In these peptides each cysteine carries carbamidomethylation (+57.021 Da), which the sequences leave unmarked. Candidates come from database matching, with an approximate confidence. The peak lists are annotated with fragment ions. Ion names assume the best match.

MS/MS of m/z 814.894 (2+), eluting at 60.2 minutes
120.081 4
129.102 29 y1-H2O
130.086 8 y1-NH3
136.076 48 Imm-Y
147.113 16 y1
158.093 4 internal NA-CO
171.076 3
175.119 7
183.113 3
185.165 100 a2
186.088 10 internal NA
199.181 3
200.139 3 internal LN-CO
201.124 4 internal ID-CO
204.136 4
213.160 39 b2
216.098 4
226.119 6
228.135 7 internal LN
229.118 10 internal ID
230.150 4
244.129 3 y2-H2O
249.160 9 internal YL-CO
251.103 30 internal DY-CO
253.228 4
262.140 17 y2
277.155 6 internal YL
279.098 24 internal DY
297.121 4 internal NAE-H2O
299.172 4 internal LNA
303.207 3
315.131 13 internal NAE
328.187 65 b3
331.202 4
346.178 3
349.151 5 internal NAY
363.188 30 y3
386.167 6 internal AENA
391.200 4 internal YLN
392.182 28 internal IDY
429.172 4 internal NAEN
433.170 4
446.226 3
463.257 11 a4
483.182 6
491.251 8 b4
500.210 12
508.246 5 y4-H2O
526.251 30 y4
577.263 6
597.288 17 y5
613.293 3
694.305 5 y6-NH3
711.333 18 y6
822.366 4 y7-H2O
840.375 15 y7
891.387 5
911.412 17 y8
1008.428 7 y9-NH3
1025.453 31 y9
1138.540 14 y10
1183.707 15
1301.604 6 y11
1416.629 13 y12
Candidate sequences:
1. VIDYLNAENAYTDK (99%)
Mods: none | Molecular formula: C72H109N17O26 | Calculated monoisotopic mass: 1627.7730 Da | Backbone bonds with an ion: 12 of 13 | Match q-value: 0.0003 | From protein: Protease II (ptrB, Q73KS7) | Species: Treponema denticola | Neutral mass: 1627.773 Da | Stretches of unproven order: V1-I2

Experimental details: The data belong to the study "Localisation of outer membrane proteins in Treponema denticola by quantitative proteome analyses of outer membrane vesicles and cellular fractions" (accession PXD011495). Biological source: Treponema denticola ATCC 35405. Conditions of this sample: strain: ATCC 35405. The proteins had been digested by trypsin. Spectra were recorded on Q Exactive using HCD fragmentation.